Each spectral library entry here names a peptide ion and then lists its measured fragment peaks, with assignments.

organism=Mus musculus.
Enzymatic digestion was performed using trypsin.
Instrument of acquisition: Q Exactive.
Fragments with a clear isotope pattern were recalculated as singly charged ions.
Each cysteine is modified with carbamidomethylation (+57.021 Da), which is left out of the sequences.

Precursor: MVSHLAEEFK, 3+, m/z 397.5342
110.07 21 imm. H
120.08 28 imm. F
129.10 32 y1-H2O
130.09 14 y1-NH3
136.08 11
141.10 3
143.12 4
145.06 4
147.11 20 y1
157.13 5
158.10 7
159.11 4
169.13 3
173.06 4
175.12 16
185.16 3
189.09 3
197.10 4
201.09 3
201.12 5
203.12 13 a2
217.14 6
221.13 3
223.16 3
225.10 12
225.78 10
225.79 5
235.08 9
235.11 3
235.97 4
237.09 5
238.78 4
239.12 4
240.13 3
245.12 5
262.15 8
285.06 32
294.18 19 y2
297.06 20
299.10 18
303.07 34
315.07 100
317.07 8
317.08 29
317.11 15
333.09 81
335.09 19
375.24 23
379.05 33
415.04 14
506.28 19
507.28 37
531.28 4
552.27 3 y4
580.27 3
610.39 3
620.36 5
623.30 16 y5
667.31 3
736.39 21 y6
837.29 8
868.30 5
873.45 13 y7
960.48 12 y8
Probability: 0.99

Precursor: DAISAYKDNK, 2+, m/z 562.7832
110.07 30
116.07 9
129.07 6
129.10 100 y1-H2O
130.09 15 y1-NH3
131.08 7
136.08 32 imm. Y
141.10 5
143.08 10
147.11 24 y1
155.08 8
159.08 33 a2
161.09 8
165.05 12
171.08 10
171.15 9
173.13 8
175.12 25
177.07 43
181.06 7
182.08 28
183.15 5
187.07 30 b2
189.09 8
198.09 10
200.14 8
201.12 9
205.06 18
214.36 38
223.11 6
226.12 10
226.15 5
228.10 7
240.13 7
244.13 6 y2-NH3
254.15 18
261.16 18 y2
262.09 14
272.16 7 a3
292.16 6
299.13 6
300.16 10 b3
303.18 13
310.17 9
376.18 8 y3
412.21 12
435.22 19 int. ISAY
448.21 21
504.28 6 y4
546.21 9
565.26 7
667.34 13 y5
722.38 8
738.38 15 y6
749.34 5
758.42 22
791.39 11
808.38 5 y7-NH3
825.41 37 y7
826.39 10
864.40 6 b8
919.44 7
935.51 6
1123.58 45
Probability: 0.99

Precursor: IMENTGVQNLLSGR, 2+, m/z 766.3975
110.07 7
120.08 5
129.10 12
130.05 57
136.08 25
147.08 100
147.11 8
169.13 18
173.06 6
173.13 5
199.07 5
201.12 5
214.12 11
214.14 7
217.08 7
217.14 30 a2
228.13 6
229.12 7
232.14 6 y2
233.13 5
241.08 7
244.09 6
245.08 10
245.13 12 b2
253.09 10
258.11 17
283.14 9
284.09 6
302.05 7
319.17 13 y3
367.13 5
373.13 7
383.15 5
385.14 6
391.15 9
395.12 6
413.13 12
430.15 8
431.14 9
432.26 8 y4
448.17 22
484.20 8
486.29 8
500.23 18
512.20 12
529.23 10
530.21 10
577.21 9
597.29 10
614.32 6
625.28 6
642.30 8
659.39 7 y6
676.28 9
739.32 7
787.44 15 y7
838.40 7
855.42 12
886.51 6 y8
943.53 23 y9
1044.58 9 y10
1158.63 10 y11
1269.64 6 y12-H2O
1287.66 14 y12
Probability: 0.99

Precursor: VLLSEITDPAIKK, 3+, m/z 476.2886
110.07 11
120.08 28
129.10 45 y1-H2O
130.09 14 y1-NH3
136.08 21
147.11 23 y1
155.12 6
156.10 7
157.13 6 int. AI-CO
159.09 8
169.10 18 int. PA
169.13 9
173.13 15 int. LS-CO
175.12 10
183.11 12 int. LS-H2O
183.15 15
185.13 7 int. AI
185.16 88 a2
187.14 13 int. IT-CO
188.07 5
189.09 14 int. SE-CO
197.13 12 int. IT-H2O
199.07 6 int. SE-H2O
199.18 25 int. LL-CO
201.12 16 int. LS
205.10 7
211.14 5
213.16 42 b2
214.12 22
215.14 13 int. IT
217.08 30 int. SE
227.14 7
227.18 13 int. LL
242.19 8 int. IK
261.15 6
275.21 20 y2
282.18 17 int. PAI
292.13 16
310.21 6
312.16 26 int. LSE-H2O
327.20 6 y6-H2O²⁺
330.17 22 int. LSE
381.25 9
385.17 6 int. TDPA
388.29 8 y3
410.28 9 int. PAIK
443.25 7 int. LLSE
459.32 5 y4
486.29 9
498.26 7
527.35 22
537.36 26
556.38 100 y5
626.42 11
654.38 10 y6-NH3
671.41 14 y6
698.38 7
724.38 7
739.51 8
740.33 7
772.46 40 y7
885.54 22 y8
1014.58 11 y9
1101.61 31 y10
Probability: 0.99

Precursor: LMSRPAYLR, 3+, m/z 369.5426
110.07 5
112.09 7 imm. R-NH3
113.07 3
115.09 7
116.07 5
120.08 84
124.11 8
127.09 3
129.10 11
130.09 5
136.08 15 imm. Y
138.05 20
147.11 7
155.08 6
157.11 4 y1-H2O
158.09 13 y1-NH3
159.09 5
165.10 18
169.10 3 int. PA
169.13 53
175.12 92 y1
185.13 4
191.08 3 int. MS-CO
212.14 3
217.14 17 a2
219.08 3 int. MS
227.11 18
235.11 5 int. AY
242.08 3
244.14 6 int. SR
259.11 4
271.18 3 y2-NH3
272.17 8
274.19 8
276.14 4
286.65 3
288.20 3 y2
337.19 5
351.21 9
352.20 4
361.20 4
375.18 6 int. MSR
445.29 3
451.27 3 y3
462.25 38
476.25 5
488.27 7 b4
488.76 3
517.29 19
519.29 10
522.30 3 y4
572.29 4
573.28 18
575.29 6
590.30 16
602.33 3 y5-NH3
619.36 51 y5
706.33 7
758.43 3 y6-NH3
791.42 5 a7
819.42 4 b7
845.46 6 y7-NH3
862.49 70 y7
993.53 100 y8
Probability: 0.99